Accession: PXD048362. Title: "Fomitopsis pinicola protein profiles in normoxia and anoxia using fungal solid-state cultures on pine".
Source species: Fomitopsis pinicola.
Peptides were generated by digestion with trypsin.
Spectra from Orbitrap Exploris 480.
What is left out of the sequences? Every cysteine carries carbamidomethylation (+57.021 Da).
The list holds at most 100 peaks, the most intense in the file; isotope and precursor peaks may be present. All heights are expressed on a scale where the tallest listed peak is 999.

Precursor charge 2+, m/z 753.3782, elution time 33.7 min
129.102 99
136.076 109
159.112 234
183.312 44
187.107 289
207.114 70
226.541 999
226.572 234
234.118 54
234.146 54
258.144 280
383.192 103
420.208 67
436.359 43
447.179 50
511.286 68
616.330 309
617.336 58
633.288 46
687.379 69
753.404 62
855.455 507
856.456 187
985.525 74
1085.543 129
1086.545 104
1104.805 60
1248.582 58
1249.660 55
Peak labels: 855.46 y9+, 616.33 y6+, 187.11 b2+, 258.14 b3+, 159.11 a2+, 856.46 y9+ M+1, 1085.54 y11+, 136.08 Imm-Y, 1086.55 y11+ M+1, 383.19 internal-PVGE, 511.29 internal-PVGEK, 420.21 y4+, 617.34 y6+ M+1, 234.15 y2+, 633.29 b6-H2O+
Best candidate: SVAYTEPAAPVGEKS
Confidence in the match: 99%
Monoisotopic mass: 1504.7409 Da | Mass error: +0.6 ppm | Explained intensity: 56% | Cleavages seen: 7 of 14 | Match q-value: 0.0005 | Source protein: Heat shock protein 30 (FOMPIDRAFT_1044655, S8G7V5) | Specificity: one end was not made by the enzyme | Order not shown by the fragments: S1-V2, T5-E6, P7-A9, P10-V11, G12-E13, K14-S15